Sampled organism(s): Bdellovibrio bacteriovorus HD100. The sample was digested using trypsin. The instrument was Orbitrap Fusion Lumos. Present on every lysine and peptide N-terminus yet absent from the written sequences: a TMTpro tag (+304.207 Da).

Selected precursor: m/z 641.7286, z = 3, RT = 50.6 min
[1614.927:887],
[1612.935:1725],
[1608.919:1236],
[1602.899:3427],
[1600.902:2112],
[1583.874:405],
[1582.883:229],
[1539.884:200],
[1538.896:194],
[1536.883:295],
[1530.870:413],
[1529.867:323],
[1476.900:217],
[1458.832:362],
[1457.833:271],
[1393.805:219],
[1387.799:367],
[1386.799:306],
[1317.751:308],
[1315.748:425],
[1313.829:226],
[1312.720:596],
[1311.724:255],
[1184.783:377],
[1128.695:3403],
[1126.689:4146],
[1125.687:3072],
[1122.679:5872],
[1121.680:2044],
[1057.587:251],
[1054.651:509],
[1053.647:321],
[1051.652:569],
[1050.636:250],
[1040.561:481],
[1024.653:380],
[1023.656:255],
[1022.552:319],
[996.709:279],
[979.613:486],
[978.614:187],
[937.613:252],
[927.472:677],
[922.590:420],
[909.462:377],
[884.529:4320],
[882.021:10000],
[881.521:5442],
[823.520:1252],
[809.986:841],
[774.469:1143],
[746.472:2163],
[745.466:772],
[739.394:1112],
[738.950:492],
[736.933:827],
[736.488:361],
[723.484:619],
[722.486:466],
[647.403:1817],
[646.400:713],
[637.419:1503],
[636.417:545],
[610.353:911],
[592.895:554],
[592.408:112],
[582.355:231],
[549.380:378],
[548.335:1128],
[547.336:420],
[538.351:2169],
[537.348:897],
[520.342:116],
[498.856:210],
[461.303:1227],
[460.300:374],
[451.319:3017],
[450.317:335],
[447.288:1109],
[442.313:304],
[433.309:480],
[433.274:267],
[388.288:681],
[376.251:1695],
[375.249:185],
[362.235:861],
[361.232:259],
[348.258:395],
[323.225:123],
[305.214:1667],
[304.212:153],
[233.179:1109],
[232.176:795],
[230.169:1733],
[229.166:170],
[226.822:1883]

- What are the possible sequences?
  AAYESTIKK
Estimated confidence: confident
Alternatives: -

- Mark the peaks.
  451.319: y(1); 442.313: y(2)²⁺; 996.709: y(3); 498.856: y(3)²⁺; 549.380: y(4)²⁺; 1184.783: y(5); 592.895: y(5)²⁺; 1313.829: y(6); 1476.900: y(7); 738.950: y(7)²⁺; 774.469: y(8)²⁺; 376.251: b(1); 447.288: b(2); 610.353: b(3); 739.394: b(4); 927.472: b(6); 1040.561: b(7); 736.933: b(8)²⁺; 433.309: y(1)-H2O; 909.462: b(6)-H2O; 1022.552: b(7)-H2O; 348.258: a(1); 582.355: a(3); 305.214: tag ion